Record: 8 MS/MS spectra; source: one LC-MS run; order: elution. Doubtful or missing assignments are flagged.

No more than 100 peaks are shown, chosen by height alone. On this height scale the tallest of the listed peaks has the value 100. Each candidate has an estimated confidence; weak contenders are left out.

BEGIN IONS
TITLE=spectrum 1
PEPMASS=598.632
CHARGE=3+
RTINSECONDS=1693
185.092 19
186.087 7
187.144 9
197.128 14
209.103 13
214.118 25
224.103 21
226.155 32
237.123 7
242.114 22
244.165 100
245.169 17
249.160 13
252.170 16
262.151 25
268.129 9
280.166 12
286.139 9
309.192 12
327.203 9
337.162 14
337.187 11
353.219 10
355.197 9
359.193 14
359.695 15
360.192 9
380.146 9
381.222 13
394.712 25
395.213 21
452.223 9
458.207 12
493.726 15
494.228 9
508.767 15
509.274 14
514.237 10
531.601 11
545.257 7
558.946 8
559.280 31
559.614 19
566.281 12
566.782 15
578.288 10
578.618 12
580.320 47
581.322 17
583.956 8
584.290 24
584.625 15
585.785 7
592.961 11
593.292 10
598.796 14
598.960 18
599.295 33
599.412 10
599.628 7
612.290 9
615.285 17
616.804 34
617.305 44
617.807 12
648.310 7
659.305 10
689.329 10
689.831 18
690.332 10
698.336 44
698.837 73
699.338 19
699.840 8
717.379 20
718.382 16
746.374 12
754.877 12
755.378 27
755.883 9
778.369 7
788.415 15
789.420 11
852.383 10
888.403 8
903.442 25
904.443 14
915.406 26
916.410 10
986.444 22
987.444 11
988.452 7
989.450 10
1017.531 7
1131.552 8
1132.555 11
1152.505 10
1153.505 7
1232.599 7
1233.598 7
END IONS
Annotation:
m/z 185.092: b2
m/z 226.155: y2-H2O
m/z 244.165: y2
m/z 245.169: y2 isotope
m/z 268.129: b3-H2O
m/z 286.139: b3
m/z 337.162: internal HAQ
m/z 359.193: y6++
m/z 380.146: internal YTD
m/z 381.222: y3
m/z 394.712: y7++
m/z 395.213: y7++ isotope
m/z 452.223: y8++
m/z 508.767: y9++
m/z 566.281: y10++
m/z 566.782: y10++ isotope
m/z 580.320: y5
m/z 581.322: y5 isotope
m/z 592.961: parent-NH3+++
m/z 593.292: parent-NH3+++ isotope
m/z 616.804: y11++
m/z 617.305: y11++ isotope
m/z 617.807: y11++ 2nd isotope
m/z 689.329: y12-H2O++
m/z 698.336: y12++
m/z 698.837: y12++ isotope
m/z 699.338: y12++ 2nd isotope
m/z 699.840: y12++ 3rd isotope
m/z 717.379: y6
m/z 718.382: y6 isotope
m/z 754.877: y13++
m/z 788.415: y7
m/z 789.420: y7 isotope
m/z 903.442: y8
m/z 904.443: y8 isotope
m/z 1131.552: y10
m/z 1232.599: y11
m/z 1233.598: y11 isotope
Interpretation: T(-h2o)TTLYTDIDAHAQHPK
Probability: 0.40
Other contenders: TT(-h2o)TLYTDIDAHAQHPK - 0.40; TTT(-h2o)LYTDIDAHAQHPK - 0.15
The fragments leave the site open.

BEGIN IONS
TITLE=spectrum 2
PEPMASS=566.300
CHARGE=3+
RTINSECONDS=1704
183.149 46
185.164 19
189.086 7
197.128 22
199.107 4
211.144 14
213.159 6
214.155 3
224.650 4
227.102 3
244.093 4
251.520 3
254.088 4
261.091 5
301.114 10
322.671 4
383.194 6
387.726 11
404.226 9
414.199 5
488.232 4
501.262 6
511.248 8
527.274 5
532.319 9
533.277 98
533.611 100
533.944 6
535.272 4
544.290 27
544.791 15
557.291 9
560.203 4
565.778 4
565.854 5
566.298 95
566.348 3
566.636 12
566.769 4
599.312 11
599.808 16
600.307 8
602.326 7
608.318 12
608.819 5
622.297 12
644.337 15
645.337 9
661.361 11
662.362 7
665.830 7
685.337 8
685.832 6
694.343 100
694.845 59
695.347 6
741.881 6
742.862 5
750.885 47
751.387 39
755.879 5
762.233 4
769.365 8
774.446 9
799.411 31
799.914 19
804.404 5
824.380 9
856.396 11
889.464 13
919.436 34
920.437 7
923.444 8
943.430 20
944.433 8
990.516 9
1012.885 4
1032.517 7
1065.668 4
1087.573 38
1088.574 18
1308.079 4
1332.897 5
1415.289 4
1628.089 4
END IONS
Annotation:
m/z 183.149: internal PI-CO
m/z 197.128: b2
m/z 199.107: internal PT
m/z 211.144: internal PI
m/z 244.093: internal DQ
m/z 301.114: internal GDQ
m/z 322.671: y5-NH3++
m/z 383.194: internal PIGD
m/z 387.726: y6++
m/z 404.226: y3
m/z 414.199: internal IGDQ
m/z 511.248: internal PIGDQ
m/z 532.319: y4
m/z 533.277: y14+++
m/z 533.611: y14+++ isotope
m/z 533.944: y14+++ 2nd isotope
m/z 544.290: y9++
m/z 544.791: y9++ isotope
m/z 566.298: parent+++
m/z 566.636: parent+++ isotope
m/z 599.312: y10-H2O++
m/z 599.808: y10-NH3++
m/z 600.307: y10-NH3++ isotope
m/z 608.318: y10++
m/z 608.819: y10++ isotope
m/z 644.337: y5-NH3
m/z 645.337: y5-NH3 isotope
m/z 661.361: y5
m/z 662.362: y5 isotope
m/z 665.830: y11++
m/z 685.337: y12-H2O++
m/z 694.343: y12++
m/z 694.845: y12++ isotope
m/z 695.347: y12++ 2nd isotope
m/z 741.881: y13-H2O++
m/z 750.885: y13++
m/z 751.387: y13++ isotope
m/z 774.446: y6
m/z 799.411: y14++
m/z 799.914: y14++ isotope
m/z 889.464: y7
m/z 923.444: b9
m/z 990.516: y8
m/z 1087.573: y9
m/z 1088.574: y9 isotope
Interpretation: VPIGDQPTDIEKQTR
Probability: 0.99

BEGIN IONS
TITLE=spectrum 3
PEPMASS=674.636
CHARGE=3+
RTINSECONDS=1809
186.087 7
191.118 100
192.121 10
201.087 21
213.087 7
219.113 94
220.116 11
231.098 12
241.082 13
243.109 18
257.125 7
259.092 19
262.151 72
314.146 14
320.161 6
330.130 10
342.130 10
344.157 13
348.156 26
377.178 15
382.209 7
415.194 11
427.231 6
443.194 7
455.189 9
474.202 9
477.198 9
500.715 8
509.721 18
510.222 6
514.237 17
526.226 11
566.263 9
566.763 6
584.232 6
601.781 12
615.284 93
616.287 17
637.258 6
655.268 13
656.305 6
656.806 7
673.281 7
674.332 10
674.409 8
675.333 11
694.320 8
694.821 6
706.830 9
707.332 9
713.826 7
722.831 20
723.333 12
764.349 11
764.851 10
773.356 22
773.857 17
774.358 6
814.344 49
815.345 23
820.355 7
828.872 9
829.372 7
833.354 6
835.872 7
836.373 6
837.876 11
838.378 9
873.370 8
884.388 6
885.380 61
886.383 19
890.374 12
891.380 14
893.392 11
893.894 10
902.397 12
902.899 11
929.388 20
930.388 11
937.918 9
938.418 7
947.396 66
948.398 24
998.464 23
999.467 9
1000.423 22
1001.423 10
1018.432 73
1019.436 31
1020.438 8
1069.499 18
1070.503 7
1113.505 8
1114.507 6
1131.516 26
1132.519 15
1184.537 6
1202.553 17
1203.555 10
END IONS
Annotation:
m/z 186.087: internal GQ
m/z 191.118: a2
m/z 192.121: a2 isotope
m/z 201.087: internal AE
m/z 213.087: internal ET-H2O
m/z 219.113: b2
m/z 220.116: b2 isotope
m/z 231.098: internal ET
m/z 241.082: internal EE-H2O
m/z 243.109: internal GGQ
m/z 257.125: internal GQA
m/z 259.092: internal EE
m/z 262.151: y2
m/z 314.146: internal GGQA
m/z 320.161: a3
m/z 330.130: internal AEE
m/z 344.157: internal TGGQ
m/z 348.156: b3
m/z 377.178: y3
m/z 474.202: y8++
m/z 477.198: b4
m/z 500.715: y9-H2O++
m/z 509.721: y9++
m/z 510.222: y9++ isotope
m/z 514.237: y4
m/z 566.263: y10++
m/z 566.763: y10++ isotope
m/z 601.781: y11++
m/z 615.284: y5
m/z 616.287: y5 isotope
m/z 656.806: y12-H2O++
m/z 694.320: y13++
m/z 694.821: y13++ isotope
m/z 713.826: y14-H2O++
m/z 722.831: y14++
m/z 723.333: y14++ isotope
m/z 764.349: y15-H2O++
m/z 764.851: y15-H2O++ isotope
m/z 773.356: y15++
m/z 773.857: y15++ isotope
m/z 774.358: y15++ 2nd isotope
m/z 820.355: b8
m/z 828.872: y16-H2O++
m/z 829.372: y16-H2O++ isotope
m/z 833.354: y6
m/z 837.876: y16++
m/z 838.378: y16++ isotope
m/z 873.370: b9-H2O
m/z 890.374: y7
m/z 891.380: b9
m/z 893.392: y17-H2O++
m/z 893.894: y17-H2O++ isotope
m/z 902.397: y17++
m/z 902.899: y17++ isotope
m/z 929.388: y8-H2O
m/z 930.388: y8-H2O isotope
m/z 937.918: y18++
m/z 938.418: y18++ isotope
m/z 947.396: y8
m/z 948.398: y8 isotope
m/z 1000.423: y9-H2O
m/z 1001.423: y9-H2O isotope
m/z 1018.432: y9
m/z 1019.436: y9 isotope
m/z 1020.438: y9 2nd isotope
m/z 1113.505: y10-H2O
m/z 1114.507: y10-H2O isotope
m/z 1131.516: y10
m/z 1132.519: y10 isotope
m/z 1184.537: y11-H2O
m/z 1202.553: y11
m/z 1203.555: y11 isotope
Interpretation: FAEETGGQALAGGW(diox)THDSR
Probability: 0.90

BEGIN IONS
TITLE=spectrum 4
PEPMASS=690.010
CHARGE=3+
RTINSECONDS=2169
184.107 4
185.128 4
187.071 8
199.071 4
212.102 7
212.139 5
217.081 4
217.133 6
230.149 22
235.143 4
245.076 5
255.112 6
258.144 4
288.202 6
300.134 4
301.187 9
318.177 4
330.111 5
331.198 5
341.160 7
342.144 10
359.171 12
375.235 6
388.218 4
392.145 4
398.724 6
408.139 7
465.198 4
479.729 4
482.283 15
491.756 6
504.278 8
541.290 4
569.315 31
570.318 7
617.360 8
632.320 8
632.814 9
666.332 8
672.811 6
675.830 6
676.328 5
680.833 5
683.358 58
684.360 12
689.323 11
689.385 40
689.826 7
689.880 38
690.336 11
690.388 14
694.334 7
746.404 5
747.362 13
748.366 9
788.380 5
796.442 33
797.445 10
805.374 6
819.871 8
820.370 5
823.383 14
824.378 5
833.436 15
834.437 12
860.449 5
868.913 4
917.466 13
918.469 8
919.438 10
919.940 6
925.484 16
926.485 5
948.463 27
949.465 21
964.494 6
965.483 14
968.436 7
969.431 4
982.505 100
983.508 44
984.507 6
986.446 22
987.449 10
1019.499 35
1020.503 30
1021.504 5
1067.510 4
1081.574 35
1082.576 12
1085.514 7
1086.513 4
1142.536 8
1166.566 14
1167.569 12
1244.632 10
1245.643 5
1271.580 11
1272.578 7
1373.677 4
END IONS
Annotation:
m/z 187.071: internal GE
m/z 212.139: b2-H2O
m/z 217.081: internal DE-CO
m/z 230.149: b2
m/z 245.076: internal DE
m/z 288.202: y2
m/z 331.198: b3
m/z 392.145: internal FDE
m/z 398.724: y7++
m/z 408.139: internal DEY
m/z 465.198: internal TTFD
m/z 482.283: y4
m/z 491.756: y9++
m/z 541.290: y10++
m/z 569.315: y5
m/z 570.318: y5 isotope
m/z 666.332: y6-NH3
m/z 683.358: y6
m/z 684.360: y6 isotope
m/z 694.334: b6
m/z 796.442: y7
m/z 797.445: y7 isotope
m/z 805.374: b7-H2O
m/z 823.383: b7
m/z 868.913: y15++
m/z 919.438: y16++
m/z 919.940: y16++ isotope
m/z 925.484: y8
m/z 926.485: y8 isotope
m/z 964.494: y9-H2O
m/z 965.483: y9-NH3
m/z 968.436: b8-H2O
m/z 969.431: b8-H2O isotope
m/z 982.505: y9
m/z 983.508: y9 isotope
m/z 984.507: y9 2nd isotope
m/z 986.446: b8
m/z 987.449: b8 isotope
m/z 1067.510: b9-H2O
m/z 1081.574: y10
m/z 1082.576: y10 isotope
m/z 1085.514: b9
m/z 1086.513: b9 isotope
m/z 1142.536: b10
m/z 1244.632: y11
m/z 1245.643: y11 isotope
m/z 1271.580: b11
m/z 1272.578: b11 isotope
m/z 1373.677: y12
Interpretation: TKTTFDEYVGELNSGHLR picked at isotope +1
Probability: 0.99

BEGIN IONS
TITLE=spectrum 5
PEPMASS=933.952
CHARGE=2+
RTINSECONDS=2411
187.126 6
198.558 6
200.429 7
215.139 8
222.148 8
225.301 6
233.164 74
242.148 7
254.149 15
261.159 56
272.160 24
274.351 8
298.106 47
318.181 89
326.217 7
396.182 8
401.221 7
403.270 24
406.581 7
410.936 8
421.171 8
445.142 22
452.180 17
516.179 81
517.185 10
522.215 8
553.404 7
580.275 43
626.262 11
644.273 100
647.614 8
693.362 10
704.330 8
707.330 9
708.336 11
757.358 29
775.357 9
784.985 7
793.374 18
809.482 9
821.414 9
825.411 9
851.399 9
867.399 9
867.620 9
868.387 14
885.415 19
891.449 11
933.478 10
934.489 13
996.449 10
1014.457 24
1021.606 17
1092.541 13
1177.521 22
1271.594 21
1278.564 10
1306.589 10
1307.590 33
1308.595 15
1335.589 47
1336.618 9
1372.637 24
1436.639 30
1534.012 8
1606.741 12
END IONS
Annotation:
m/z 215.139: internal LT
m/z 233.164: a2
m/z 242.148: internal QI
m/z 254.149: internal GLT-H2O
m/z 261.159: b2
m/z 272.160: internal GLT
m/z 298.106: y2
m/z 318.181: b3
m/z 421.171: internal YEQ
m/z 445.142: y3
m/z 452.180: y4-CH4SO
m/z 516.179: y4
m/z 517.185: y4 isotope
m/z 522.215: internal TYEQ
m/z 580.275: y5-CH4SO
m/z 644.273: y5
m/z 693.362: y6-CH4SO
m/z 757.358: y6
m/z 775.357: y13++
m/z 821.414: y7-CH4SO
m/z 868.387: y7-NH3
m/z 885.415: y7
m/z 996.449: y8-H2O
m/z 1014.457: y8
m/z 1092.541: b10-H2O
m/z 1177.521: y9
m/z 1271.594: y11-CH4SO
m/z 1278.564: y10
m/z 1335.589: y11
m/z 1372.637: y12-CH4SO
m/z 1436.639: y12
m/z 1606.741: y14
Interpretation: FLGLTGTYEQIKAM(ox)C(triox)K
Probability: 0.90

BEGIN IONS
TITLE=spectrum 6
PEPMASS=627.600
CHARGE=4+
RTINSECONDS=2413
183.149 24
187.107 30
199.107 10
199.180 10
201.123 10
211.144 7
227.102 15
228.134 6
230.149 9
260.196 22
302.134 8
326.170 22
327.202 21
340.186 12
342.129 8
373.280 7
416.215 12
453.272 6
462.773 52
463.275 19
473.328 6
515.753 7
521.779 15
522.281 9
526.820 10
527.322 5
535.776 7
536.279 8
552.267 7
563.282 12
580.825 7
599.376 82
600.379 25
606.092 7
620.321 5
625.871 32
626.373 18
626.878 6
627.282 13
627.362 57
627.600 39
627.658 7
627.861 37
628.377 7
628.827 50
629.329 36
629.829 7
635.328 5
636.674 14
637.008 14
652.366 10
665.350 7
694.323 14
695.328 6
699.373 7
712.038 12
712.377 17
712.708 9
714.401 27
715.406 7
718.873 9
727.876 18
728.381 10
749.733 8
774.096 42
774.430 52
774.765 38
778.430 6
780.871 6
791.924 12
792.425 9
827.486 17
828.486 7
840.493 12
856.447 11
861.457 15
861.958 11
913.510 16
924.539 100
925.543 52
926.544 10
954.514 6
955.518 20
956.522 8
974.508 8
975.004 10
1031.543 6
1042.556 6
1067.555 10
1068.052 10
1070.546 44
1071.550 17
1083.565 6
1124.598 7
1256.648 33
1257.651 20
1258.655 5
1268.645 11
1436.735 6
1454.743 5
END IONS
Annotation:
m/z 183.149: internal PI-CO
m/z 187.107: b2
m/z 199.107: internal PT
m/z 211.144: internal PI
m/z 227.102: internal PE
m/z 230.149: internal TK
m/z 260.196: y2
m/z 302.134: b3
m/z 326.170: internal PID
m/z 327.202: internal PTK
m/z 340.186: internal PEI
m/z 342.129: internal DPE
m/z 373.280: y3
m/z 453.272: internal PEIL
m/z 462.773: y8++
m/z 463.275: y8++ isotope
m/z 521.779: b9++
m/z 522.281: b9++ isotope
m/z 526.820: y9++
m/z 527.322: y9++ isotope
m/z 552.267: internal PIDPE
m/z 580.825: y20++++
m/z 599.376: y5
m/z 600.379: y5 isotope
m/z 625.871: y11++
m/z 626.373: y11++ isotope
m/z 626.878: y11++ 2nd isotope
m/z 636.674: b17+++
m/z 637.008: b17+++ isotope
m/z 652.366: internal PTKPID
m/z 665.350: internal PIDPEI
m/z 712.038: b19+++
m/z 712.377: b19+++ isotope
m/z 712.708: b19+++ 2nd isotope
m/z 714.401: y6
m/z 715.406: y6 isotope
m/z 718.873: b13-H2O++
m/z 727.876: b13++
m/z 728.381: b13++ isotope
m/z 749.733: b20+++
m/z 774.096: y20+++
m/z 774.430: y20+++ isotope
m/z 774.765: y20+++ 2nd isotope
m/z 791.924: b14++
m/z 792.425: b14++ isotope
m/z 827.486: y7
m/z 828.486: y7 isotope
m/z 924.539: y8
m/z 925.543: y8 isotope
m/z 926.544: y8 2nd isotope
m/z 954.514: b17++
m/z 1042.556: b9
m/z 1067.555: b19++
m/z 1068.052: b19++ isotope
m/z 1124.598: b10-NH3
m/z 1256.648: b11
m/z 1257.651: b11 isotope
m/z 1258.655: b11 2nd isotope
m/z 1436.735: b13-H2O
m/z 1454.743: b13
Interpretation: SVDDKIRIDVDPTKPIDPEILK picked at isotope +1
Probability: 0.99

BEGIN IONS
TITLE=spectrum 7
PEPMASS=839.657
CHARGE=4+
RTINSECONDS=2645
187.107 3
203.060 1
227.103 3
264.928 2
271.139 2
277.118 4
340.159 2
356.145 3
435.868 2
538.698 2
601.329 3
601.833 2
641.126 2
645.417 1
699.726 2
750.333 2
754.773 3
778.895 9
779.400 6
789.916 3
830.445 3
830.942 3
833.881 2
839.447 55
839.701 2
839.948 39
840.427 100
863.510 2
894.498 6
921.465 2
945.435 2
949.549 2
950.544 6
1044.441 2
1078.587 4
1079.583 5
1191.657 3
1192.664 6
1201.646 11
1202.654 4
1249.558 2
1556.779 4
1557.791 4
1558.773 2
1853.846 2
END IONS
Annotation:
m/z 187.107: b2
m/z 356.145: internal PEE
m/z 601.329: y11++
m/z 601.833: y11++ isotope
m/z 778.895: y14++
m/z 779.400: y14++ isotope
m/z 921.465: y17++
m/z 945.435: b10-H2O
m/z 1201.646: y11
m/z 1202.654: y11 isotope
m/z 1556.779: y14
m/z 1557.791: y14 isotope
Interpretation: SVFEEGAATAFGSTGTGDLPEEPSAETLAAWKK picked at isotope +1
Probability: 0.60
Other contenders: other - 0.40

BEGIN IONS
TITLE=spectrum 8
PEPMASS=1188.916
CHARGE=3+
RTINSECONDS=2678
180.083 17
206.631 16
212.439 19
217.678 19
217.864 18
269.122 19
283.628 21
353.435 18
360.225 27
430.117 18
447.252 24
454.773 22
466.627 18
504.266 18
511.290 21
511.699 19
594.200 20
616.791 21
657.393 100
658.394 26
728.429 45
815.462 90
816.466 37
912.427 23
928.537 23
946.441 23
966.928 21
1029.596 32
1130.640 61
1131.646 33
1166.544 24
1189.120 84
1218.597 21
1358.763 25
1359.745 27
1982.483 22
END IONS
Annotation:
m/z 360.225: y3
m/z 447.252: y4
m/z 511.290: internal PISNV
m/z 657.393: y6
m/z 658.394: y6 isotope
m/z 728.429: y7
m/z 815.462: y8
m/z 816.466: y8 isotope
m/z 928.537: y9
m/z 946.441: b10
m/z 1029.596: y10
m/z 1130.640: y11
m/z 1131.646: y11 isotope
m/z 1358.763: y13
Interpretation: SGDNGTTTLVVQSAENPNAEGYDITTISAPISNVK picked at isotope +1
Probability: 0.80
Other contenders: other - 0.20

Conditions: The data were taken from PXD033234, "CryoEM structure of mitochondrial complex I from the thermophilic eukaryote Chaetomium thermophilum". The sample material stems from Thermochaetoides thermophila. Experimental condition: material: purified mitochondrial complex I. The digesting enzyme was trypsin. MS instrument: Orbitrap Fusion Lumos | fragmentation: HCD.